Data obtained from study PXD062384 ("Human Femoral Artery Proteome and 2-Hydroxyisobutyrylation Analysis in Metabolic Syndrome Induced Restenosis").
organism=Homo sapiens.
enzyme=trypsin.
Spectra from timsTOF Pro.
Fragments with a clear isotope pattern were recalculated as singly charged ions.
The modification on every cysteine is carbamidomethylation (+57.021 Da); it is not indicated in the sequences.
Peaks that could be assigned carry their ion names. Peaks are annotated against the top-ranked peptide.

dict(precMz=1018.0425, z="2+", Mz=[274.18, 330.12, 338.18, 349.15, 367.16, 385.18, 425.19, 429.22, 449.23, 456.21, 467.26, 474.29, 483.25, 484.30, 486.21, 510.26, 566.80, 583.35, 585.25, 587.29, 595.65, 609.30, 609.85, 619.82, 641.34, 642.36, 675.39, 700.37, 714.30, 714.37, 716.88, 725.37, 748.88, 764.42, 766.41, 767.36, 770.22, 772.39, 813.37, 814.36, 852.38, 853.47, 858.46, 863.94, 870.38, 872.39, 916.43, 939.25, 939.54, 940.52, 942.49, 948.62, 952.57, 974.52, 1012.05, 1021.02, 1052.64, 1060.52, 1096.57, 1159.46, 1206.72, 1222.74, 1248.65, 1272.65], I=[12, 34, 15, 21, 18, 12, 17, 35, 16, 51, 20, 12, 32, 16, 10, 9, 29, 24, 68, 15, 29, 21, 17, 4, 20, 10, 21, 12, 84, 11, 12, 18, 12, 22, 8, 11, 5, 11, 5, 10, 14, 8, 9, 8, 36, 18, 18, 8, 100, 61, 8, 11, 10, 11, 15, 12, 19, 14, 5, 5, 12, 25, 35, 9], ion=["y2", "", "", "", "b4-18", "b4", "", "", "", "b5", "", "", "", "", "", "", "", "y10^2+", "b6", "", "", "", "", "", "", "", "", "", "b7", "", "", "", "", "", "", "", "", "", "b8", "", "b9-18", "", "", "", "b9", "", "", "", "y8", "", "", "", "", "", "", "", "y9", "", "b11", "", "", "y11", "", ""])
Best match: [Gln->pyro-Glu]-QSSVAEEVGLLPQQIQAVR (99%)
Modified residues: cyclisation to pyroglutamate on the N-terminus
Chemical formula: C88H147N25O30
Theoretical neutral mass: 2034.0746 Da
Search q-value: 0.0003
Source protein: SUN domain-containing protein 2 (SUN2, Q9UH99)
Residues: 432-450
Taxon: Homo sapiens
Order not shown by the fragments: Q1-V4, P12-A17, V18-R19